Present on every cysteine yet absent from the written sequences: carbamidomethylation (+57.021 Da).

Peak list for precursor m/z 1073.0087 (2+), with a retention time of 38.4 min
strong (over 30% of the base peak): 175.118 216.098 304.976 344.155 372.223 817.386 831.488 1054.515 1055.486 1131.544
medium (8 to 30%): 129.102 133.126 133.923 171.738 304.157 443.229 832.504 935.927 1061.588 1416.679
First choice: SQQVAQSADVSLNPCSTPQK
Match confidence: 0.90
Modifications: only the fixed ones | Molecular formula: C87H145N27O34S | Theoretical neutral mass: 2144.0168 Da | Precursor mass error: -6.5 ppm | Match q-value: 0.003 | Protein: LEK1 (Cenpf, Q155P7) | Protein positions: 128-147 | Stretches of unproven order: S1-Q2, V4-S7, A8-V10, S11-N13, P14-T17, P18-K20
Annotation: 344.155 = b3, 817.386 = y7, 216.098 = b2, 372.223 = y3, 1131.544 = y10, 1416.679 = y13, 129.102 = y1-H2O

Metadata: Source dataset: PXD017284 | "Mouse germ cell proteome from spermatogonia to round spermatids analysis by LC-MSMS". The sample was taken from Mus musculus. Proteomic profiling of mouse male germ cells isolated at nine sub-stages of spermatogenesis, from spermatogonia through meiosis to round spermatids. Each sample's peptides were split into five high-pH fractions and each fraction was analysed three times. Sample conditions: material: male germ cells; fraction: fraction 1. Digestion of the proteins employed trypsin. Fragmentation was carried out by HCD, with Q Exactive HF as the instrument.